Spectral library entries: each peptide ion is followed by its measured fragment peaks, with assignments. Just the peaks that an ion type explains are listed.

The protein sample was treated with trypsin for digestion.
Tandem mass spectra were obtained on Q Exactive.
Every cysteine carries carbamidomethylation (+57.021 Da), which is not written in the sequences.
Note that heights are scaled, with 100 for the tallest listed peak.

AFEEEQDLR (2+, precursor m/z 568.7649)
120.081|100 "imm F"
175.119|24 "y1"
191.118|100 "a2"
219.113|29 "b2"
249.123|9 "internal-FE-CO"
277.118|10 "internal-FE"
288.203|66 "y2"
348.157|10 "b3"
531.291|16 "y4"
660.334|28 "y5"
789.372|52 "y6"
900.408|17 "y7-H2O"
918.416|74 "y7"
ID confidence: high, 99%

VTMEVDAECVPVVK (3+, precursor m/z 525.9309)
129.102|12 "y1-H2O"
130.086|15 "y1-NH3"
133.043|20 "imm C(cam)"
147.113|21 "y1"
169.134|22 "internal-VP-CO"
173.092|4 "internal-AE-CO"
173.129|16 "y3^2"
183.113|11 "b2-H2O"
187.071|5 "internal-DA"
197.129|35 "internal-VP"
201.087|9 "internal-AE"
201.123|16 "b2"
205.101|7 "internal-TM-CO"
211.108|4 "internal-EV-H2O"
215.086|4 "internal-TM-H2O"
221.654|3 "y4^2"
228.171|4 "y2-H2O"
229.119|4 "internal-EV"
232.112|15 "internal-CV-CO"
233.096|18 "internal-TM"
246.181|31 "y2"
260.107|7 "internal-CV"
261.090|26 "internal-ME"
286.139|4 "internal-VDA"
296.197|25 "internal-VPV"
314.154|12 "b3-H2O"
316.114|6 "internal-DAE"
345.251|5 "y3"
351.206|4 "y6^2"
360.159|6 "internal-MEV"
362.137|19 "internal-TME"
442.303|100 "y4"
461.206|22 "b4"
475.187|6 "internal-MEVD"
541.372|18 "y5"
560.276|5 "b5"
675.304|9 "b6"
701.401|35 "y6"
746.334|4 "b7"
812.438|4 "y7-H2O"
830.445|7 "y7"
1016.508|4 "y9"
1017.515|5 "y9 isotope"
ID confidence: high, 99%